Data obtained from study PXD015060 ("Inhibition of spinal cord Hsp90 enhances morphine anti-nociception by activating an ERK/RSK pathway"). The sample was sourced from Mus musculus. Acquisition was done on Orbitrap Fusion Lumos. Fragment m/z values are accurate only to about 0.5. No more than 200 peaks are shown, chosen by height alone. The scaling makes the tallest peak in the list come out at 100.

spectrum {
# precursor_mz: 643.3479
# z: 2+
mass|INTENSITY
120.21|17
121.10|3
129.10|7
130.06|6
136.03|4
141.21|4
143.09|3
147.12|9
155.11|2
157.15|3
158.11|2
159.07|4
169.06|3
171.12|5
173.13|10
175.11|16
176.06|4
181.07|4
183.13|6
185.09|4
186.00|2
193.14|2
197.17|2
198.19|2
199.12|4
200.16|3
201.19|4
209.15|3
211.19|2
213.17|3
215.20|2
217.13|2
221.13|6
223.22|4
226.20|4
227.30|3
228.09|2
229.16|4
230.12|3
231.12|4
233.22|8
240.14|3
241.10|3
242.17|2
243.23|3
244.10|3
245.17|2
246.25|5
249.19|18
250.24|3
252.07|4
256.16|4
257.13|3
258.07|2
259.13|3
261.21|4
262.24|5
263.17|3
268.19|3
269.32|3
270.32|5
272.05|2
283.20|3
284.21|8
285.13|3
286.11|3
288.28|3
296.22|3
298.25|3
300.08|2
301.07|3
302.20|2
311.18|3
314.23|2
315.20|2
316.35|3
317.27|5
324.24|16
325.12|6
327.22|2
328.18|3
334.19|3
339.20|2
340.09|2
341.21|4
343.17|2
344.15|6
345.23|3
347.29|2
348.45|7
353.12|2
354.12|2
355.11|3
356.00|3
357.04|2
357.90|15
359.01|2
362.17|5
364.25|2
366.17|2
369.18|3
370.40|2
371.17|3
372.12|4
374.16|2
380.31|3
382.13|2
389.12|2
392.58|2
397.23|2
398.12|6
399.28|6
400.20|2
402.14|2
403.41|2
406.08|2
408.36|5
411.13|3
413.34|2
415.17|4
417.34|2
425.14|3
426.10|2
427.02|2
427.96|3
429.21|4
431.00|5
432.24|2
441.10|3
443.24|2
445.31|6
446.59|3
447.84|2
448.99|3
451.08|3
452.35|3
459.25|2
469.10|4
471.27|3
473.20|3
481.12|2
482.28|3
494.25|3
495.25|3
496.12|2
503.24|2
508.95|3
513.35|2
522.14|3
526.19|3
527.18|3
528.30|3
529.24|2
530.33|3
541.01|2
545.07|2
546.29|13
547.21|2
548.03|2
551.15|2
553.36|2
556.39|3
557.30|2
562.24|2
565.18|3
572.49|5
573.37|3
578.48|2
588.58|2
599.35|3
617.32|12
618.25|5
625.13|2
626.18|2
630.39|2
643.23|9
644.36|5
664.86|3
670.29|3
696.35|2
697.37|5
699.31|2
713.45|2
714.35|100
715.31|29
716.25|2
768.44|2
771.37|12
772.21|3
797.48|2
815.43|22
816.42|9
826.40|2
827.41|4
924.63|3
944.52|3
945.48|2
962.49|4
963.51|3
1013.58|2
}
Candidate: (-17.03)-QVLFTPATQAAR (confident)
Mods: ammonia loss on the N-terminus; Backbone bonds with an ion: 9 of 11; Source protein: E3 ubiquitin-protein ligase UBR4 (Ubr4, A2AN08); Residues: 4128-4139; Neutral mass: 1284.681 Da; Order not fixed by the main ion series: Q1-V2
Matched peaks: 175.11 -> y1+, 317.27 -> y3+, 445.31 -> y4+, 546.29 -> y5+, 617.32 -> y6+, 714.35 -> y7+, 357.90 -> y7++, 815.43 -> y8+, 962.49 -> y9+, 211.19 -> b2+, 324.24 -> b3+, 471.27 -> b4+, 599.35 -> y6-H2O+, 944.52 -> y9-H2O+, 183.13 -> a2+, 296.22 -> a3+, 443.24 -> a4+, 120.21 -> immonium F, 547.21 -> y5+ isotope, 618.25 -> y6+ isotope, 715.31 -> y7+ isotope, 816.42 -> y8+ isotope, 963.51 -> y9+ isotope